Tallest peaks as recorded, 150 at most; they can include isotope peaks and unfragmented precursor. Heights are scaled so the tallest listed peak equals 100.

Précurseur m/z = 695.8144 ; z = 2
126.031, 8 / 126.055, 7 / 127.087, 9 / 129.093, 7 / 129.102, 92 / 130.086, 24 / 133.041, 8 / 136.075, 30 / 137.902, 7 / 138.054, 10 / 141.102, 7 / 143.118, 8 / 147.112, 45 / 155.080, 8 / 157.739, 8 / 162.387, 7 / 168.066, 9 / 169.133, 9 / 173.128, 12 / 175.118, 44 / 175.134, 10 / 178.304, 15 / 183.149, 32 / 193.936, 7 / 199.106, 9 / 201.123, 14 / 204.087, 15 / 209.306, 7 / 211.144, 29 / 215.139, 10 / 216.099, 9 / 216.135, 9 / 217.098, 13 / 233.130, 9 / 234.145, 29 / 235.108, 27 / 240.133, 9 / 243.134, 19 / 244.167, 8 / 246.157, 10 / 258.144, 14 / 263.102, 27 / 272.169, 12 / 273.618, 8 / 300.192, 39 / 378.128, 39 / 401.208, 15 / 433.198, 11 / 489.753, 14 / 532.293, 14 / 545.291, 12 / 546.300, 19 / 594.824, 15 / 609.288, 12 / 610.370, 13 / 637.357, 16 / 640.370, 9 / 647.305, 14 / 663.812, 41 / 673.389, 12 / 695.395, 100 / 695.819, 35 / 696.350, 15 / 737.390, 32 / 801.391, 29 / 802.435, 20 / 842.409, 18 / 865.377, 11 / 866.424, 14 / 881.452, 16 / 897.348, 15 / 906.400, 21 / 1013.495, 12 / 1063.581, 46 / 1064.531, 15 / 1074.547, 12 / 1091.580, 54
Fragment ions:
  147.112 y1 +K
  234.145 y2 +S
  609.288 y5 +DM[Oxidation]I
  737.390 y6 +K
  866.424 y7 +E
  1013.495 y8 +F
  263.102 b2 +FD
  378.128 b3 +D
  897.348 b7
  129.102 y1-H2O
  130.086 y1-NH3
  216.135 y2-H2O
  545.291 y5-CH4SO
  673.389 y6-CH4SO
  235.108 a2
  663.812 precursor-CH4SO^2
Match: FDDFEKDM[Oxidation]ISK (prob. 99%)
Elemental formula: C61H91N13O22S; Calculated monoisotopic mass: 1389.6122 Da; Precursor mass error: +1.4 ppm; Backbone bonds with an ion: 8 of 10

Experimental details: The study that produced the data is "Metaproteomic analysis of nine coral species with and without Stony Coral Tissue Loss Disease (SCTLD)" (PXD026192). Experimental condition: organism: Meandrina meandrites; material: coral nubbin (tissue with skeleton). Digestion was done with trypsin. Acquired on Orbitrap Fusion Lumos.